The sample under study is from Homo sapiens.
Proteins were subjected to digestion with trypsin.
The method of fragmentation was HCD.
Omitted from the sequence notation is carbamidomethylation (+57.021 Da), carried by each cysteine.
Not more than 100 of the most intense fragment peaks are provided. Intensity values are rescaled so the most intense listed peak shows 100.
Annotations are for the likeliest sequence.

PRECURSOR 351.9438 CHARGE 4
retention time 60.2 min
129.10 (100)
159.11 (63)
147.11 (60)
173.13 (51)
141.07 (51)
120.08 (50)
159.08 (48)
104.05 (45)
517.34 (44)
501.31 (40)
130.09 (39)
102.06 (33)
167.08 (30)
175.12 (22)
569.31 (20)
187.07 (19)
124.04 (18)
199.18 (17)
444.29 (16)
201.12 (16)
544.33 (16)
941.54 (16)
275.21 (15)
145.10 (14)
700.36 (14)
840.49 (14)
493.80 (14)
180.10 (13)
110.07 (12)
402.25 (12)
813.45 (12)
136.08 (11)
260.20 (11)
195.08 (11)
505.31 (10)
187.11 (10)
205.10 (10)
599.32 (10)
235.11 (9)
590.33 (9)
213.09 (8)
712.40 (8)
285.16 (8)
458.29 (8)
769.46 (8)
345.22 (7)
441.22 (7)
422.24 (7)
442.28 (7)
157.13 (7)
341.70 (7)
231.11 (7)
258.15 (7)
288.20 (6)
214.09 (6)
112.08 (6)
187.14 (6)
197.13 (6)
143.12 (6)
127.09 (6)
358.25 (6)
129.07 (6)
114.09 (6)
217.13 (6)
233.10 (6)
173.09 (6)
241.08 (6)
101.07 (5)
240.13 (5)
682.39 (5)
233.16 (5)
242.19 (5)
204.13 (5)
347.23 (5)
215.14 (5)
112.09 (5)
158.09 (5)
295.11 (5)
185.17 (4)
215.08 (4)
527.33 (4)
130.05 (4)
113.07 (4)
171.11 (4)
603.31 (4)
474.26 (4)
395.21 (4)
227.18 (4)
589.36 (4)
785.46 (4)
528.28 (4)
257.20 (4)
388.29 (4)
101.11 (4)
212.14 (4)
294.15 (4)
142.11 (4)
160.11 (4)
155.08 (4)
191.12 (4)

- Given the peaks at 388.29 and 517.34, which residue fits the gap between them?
  It works out to 129.05, which fits glutamate (E) (residue mass 129.04).

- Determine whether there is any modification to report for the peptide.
  No modifications to list.

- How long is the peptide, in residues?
  Residues: 12.

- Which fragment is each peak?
  129.10 = y1-18, 147.11 = y1, 159.08 = a2, 104.05 = imm. M, 517.34 = y4, 130.09 = y1-17, 102.06 = imm. E, 187.07 = b2, 544.33 = y9^2, 275.21 = y2, 493.80 = y8^2, 458.29 = y7^2, 442.28 = TALR internal, 112.09 = imm. R-17, 785.46 = y6-17, 528.28 = LREE internal, 257.20 = y2-18, 388.29 = y3, 101.11 = imm. K

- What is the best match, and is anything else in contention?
  #1 GEMTALREELKK: very strong

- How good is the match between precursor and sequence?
  The m/z calculates to 351.9433, so the error is +1.3 ppm.

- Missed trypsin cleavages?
  n = 2; after R7 and K11.

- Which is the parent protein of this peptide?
  Cytoplasmic dynein 1 heavy chain 1 (DYNC1H1, Q14204), residues 2173 to 2184.

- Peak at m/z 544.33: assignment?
  m/z 544.33 is labelled y9^2, which refers to the last 9 residues (TALREELKK), charge 2+.